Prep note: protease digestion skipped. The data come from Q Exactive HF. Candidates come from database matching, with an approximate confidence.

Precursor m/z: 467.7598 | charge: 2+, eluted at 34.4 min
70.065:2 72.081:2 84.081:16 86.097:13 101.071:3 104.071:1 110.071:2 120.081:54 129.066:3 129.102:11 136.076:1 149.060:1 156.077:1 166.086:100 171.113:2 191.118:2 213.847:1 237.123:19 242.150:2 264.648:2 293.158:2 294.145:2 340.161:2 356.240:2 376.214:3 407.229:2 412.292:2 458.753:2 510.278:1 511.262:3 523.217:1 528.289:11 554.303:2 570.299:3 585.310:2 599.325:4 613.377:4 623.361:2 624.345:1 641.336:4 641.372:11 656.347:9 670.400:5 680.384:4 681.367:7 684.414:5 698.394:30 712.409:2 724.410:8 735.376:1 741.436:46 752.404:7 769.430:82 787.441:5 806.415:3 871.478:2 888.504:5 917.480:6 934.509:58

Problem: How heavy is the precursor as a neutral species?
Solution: Applying (m/z − 1.00728) × 2 yields 933.505 Da.

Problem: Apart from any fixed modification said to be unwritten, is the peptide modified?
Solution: Nope.

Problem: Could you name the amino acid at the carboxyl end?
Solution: Phenylalanine, written F.

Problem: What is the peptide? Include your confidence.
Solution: KARGDLGAF
Confidence: secure

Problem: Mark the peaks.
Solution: 166.086 [y1+]; 769.430 [b8+]; 934.509 [parent+]; 120.081 [imm F]; 741.436 [a8+]; 698.394 [b7+]; 237.123 [y2+]; 84.081 [imm K-NH3]; 86.097 [imm L/I]; 528.289 [b5+]; 641.372 [b6+]; 681.367 [b7-NH3+]; 752.404 [b8-NH3+]; 670.400 [a7+]; 613.377 [a6+]; 680.384 [b7-H2O+]; 129.066 [internal GA]; 376.214 [b8-H2O++]; 806.415 [y8+]; 511.262 [b5-NH3+]; 101.071 [internal GA-CO]; 458.753 [parent-H2O++]; 171.113 [internal LG]; 294.145 [y3+]; 242.150 [internal LGA]; 264.648 [b5++]; 356.240 [b3+]; 407.229 [y4+]; 623.361 [b6-H2O+]; 624.345 [b6-NH3+]; 510.278 [b5-H2O+]; 735.376 [y7+]

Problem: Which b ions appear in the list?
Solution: b3, b5, b6, b7 and b8.

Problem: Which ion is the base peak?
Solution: That's y1+ at m/z 166.086, in other words the last residue (F), charge 1+.

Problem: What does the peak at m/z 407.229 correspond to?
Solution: That's y4+ at m/z 407.229, in other words the last 4 residues (LGAF), charge 1+.